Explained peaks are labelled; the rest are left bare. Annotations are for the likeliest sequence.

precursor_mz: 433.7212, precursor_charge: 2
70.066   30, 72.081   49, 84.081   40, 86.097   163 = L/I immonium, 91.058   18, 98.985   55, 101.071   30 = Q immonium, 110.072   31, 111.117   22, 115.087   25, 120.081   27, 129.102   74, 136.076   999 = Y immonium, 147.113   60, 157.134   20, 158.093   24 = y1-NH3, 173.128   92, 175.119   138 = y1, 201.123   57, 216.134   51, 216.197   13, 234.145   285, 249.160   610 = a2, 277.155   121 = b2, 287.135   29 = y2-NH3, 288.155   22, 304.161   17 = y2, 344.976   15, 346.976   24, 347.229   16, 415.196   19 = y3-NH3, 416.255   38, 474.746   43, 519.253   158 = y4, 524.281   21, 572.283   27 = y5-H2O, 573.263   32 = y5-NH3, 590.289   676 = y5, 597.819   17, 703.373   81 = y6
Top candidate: YLASQER - 99%
Molecular formula: C37H59N11O13
Cleavages seen: 5 of 6
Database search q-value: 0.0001
Precursor neutral mass: 865.428 Da
Residues whose order the peaks leave open: S4-Q5

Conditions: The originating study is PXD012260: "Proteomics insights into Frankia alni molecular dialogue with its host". This one is from Frankia alni ACN14a. Conditions of this sample: strain: ACN14a. Digestion enzyme: trypsin. Analysis was carried out on Q Exactive.